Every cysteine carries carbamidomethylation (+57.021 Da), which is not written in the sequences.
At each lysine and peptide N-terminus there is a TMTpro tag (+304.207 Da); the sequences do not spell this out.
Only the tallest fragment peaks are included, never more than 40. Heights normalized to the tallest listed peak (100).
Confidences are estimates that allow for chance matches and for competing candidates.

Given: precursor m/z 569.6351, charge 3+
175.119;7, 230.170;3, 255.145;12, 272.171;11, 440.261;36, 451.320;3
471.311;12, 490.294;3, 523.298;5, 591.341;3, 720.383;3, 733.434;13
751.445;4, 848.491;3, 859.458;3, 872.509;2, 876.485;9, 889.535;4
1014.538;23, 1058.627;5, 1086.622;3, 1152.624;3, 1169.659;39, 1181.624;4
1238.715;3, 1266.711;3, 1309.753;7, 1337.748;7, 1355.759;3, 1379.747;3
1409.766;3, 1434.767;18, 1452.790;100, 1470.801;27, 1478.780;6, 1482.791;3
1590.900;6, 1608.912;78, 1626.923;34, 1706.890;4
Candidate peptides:
#1 GGATERPLT[Phospho]PAPR (99%)
Elemental formula: C64[13C]7H121N20[15N]2O24P | Calculated mass: 1705.8837 Da | Precursor error: -0.1 ppm | Intensity explained: 33% | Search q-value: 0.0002 | Source protein: Trinucleotide repeat-containing gene 18 protein (Tnrc18, Q80WC3) | Location: 2069-2081 | Order taken from the database: G1-A3, P7-L8, P10-A11
Peaks accounted for: 175.119 is y1, 272.171 is y2, 440.261 is y4, 490.294 is b3, 591.341 is b4, 720.383 is b5, 876.485 is b6, 1086.622 is b8, 255.145 is y2-NH3, 523.298 is y5-H3PO4, 733.434 is y7-H3PO4, 889.535 is y8-H3PO4, 859.458 is b6-NH3, 1169.659 is b9-H3PO4, 1266.711 is b10-H3PO4, 1337.748 is b11-H3PO4, 848.491 is a6, 1058.627 is a8, 1706.890 is prec

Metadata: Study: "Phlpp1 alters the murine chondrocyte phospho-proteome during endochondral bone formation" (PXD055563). Organism of origin: Mus musculus. Conditions of this sample: material: chondrocytes; extract: phosphopeptide enriched (Fe-NTA); fraction: 11. Proteins were digested with trypsin. Measured on Orbitrap Fusion Lumos.